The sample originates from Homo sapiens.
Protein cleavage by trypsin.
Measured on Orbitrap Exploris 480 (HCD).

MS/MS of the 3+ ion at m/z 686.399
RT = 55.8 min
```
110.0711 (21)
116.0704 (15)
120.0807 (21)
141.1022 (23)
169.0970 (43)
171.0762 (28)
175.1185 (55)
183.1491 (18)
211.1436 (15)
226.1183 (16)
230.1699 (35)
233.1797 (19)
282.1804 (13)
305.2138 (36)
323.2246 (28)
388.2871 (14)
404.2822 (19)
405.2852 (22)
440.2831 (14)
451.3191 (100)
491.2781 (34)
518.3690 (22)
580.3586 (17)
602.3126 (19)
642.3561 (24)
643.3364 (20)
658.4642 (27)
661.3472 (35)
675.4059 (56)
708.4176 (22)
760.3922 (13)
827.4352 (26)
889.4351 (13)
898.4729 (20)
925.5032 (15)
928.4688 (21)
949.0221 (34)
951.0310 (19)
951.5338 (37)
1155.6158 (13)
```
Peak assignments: 175.12 = y1 +R, 642.36 = y5, 827.44 = y7 +GQ, 898.47 = y8 +A, 1155.62 = y11 +GSL, 404.28 = b1 +(+304.21)-V, 580.36 = b9(2+), 708.42 = b12(2+) +AGQ, 305.21 = tag ion
Possible identities: {"(+304.21)-VRAATVGSLAGQPLQER": "90%"}
Bond coverage: 6 of 16; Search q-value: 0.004; Source protein: Apolipoprotein E (APOE, P02649)